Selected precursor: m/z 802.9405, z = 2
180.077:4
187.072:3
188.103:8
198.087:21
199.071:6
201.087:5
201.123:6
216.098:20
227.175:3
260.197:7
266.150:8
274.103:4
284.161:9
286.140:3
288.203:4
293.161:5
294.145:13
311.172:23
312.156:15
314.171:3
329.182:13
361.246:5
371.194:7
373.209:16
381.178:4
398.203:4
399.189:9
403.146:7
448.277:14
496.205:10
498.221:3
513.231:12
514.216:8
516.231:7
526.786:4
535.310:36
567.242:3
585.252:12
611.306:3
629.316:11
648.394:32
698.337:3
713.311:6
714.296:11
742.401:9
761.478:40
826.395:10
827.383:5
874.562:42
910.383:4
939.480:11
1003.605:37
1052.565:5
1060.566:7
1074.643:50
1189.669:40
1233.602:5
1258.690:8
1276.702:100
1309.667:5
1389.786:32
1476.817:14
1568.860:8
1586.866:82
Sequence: QSISDAELLLSSTIK, 99%
Mods: none; Elemental formula: C69H121N17O26; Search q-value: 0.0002; Protein match: Midasin (MDN1, Q12019); Location: 2802-2816; Taxon: Saccharomyces cerevisiae; Observed mass: 1603.866 Da
Assignments: {"y_2": 260.197, "y_3": 361.246, "y_4": 448.277, "y_5": 535.310, "y_6": 648.394, "y_7": 761.478, "y_8": 874.562, "y_9": 1003.605, "y_10": 1074.643, "y_11": 1189.669, "y_12": 1276.702, "y_13": 1389.786, "y_14": 1476.817, "b_2": 216.098, "b_3": 329.182, "y_12-18": 1258.690, "b_2-18": 198.087, "b_2-17": 199.071, "b_3-18": 311.172, "b_3-17": 312.156, "b_4-18": 398.203, "b_4-17": 399.189, "b_5-18": 513.231, "b_5-17": 514.216, "b_6-17": 585.252, "b_7-18": 713.311, "b_7-17": 714.296, "b_8-18": 826.395, "b_8-17": 827.383, "b_9-18": 939.480, "b_10-18": 1052.565, "a_2": 188.103, "int(DA)": 187.072, "int(AE)": 201.087, "int(SI)": 201.123, "int(LL)": 227.175, "int(SDA)": 274.103, "int(AEL)": 314.171, "int(SDAE)": 403.146}

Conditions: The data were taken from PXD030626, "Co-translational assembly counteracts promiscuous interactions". Origin (species): Saccharomyces cerevisiae. Sample conditions: material: affinity pull-down eluate. Proteins were subjected to digestion with trypsin. The instrument in this experiment was Orbitrap Fusion Lumos. Processing: isotope clusters collapsed and converted to charge 1; other peaks left as measured.